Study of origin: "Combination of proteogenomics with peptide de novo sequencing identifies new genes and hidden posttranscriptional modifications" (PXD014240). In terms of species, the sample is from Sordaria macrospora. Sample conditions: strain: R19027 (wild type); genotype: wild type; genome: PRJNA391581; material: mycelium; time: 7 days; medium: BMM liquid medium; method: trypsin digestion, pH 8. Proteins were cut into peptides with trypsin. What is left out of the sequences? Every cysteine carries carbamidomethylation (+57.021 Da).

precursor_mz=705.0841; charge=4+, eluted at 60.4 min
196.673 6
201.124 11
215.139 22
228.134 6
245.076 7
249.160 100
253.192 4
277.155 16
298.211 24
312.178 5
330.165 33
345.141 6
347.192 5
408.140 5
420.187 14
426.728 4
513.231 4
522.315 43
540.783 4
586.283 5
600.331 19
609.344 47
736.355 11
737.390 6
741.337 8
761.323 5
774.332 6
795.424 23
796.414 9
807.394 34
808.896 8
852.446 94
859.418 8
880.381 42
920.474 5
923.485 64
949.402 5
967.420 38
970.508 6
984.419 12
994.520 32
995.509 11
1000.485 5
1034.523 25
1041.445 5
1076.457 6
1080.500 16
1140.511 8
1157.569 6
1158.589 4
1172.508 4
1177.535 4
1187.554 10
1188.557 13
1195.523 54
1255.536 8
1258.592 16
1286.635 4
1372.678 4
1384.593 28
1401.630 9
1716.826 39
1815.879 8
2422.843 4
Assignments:
312.178  y2
522.315  y4
609.344  y5
795.424  y6
852.446  y7
426.728  y7++
923.485  y8
994.520  y9
1157.569  y10
1286.635  y11
277.155  b2
249.160  a2
245.076  int. DE
408.140  int. DEY
513.231  int. PDGDK
Proposed peptide: YIPDGDKLDNEGVDEYAAGWSPLHR
Chance of being right: 90%
PTMs: none
Calculated mass: 2816.3042 Da
Mass error: +1.1 ppm
Cleavages seen: 10 of 24
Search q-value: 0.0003
Precursor neutral mass: 2816.307 Da
Specificity: one end was not made by the enzyme
Order not shown by the fragments: Y1-I2, P3-D14, P22-L23, H24-R25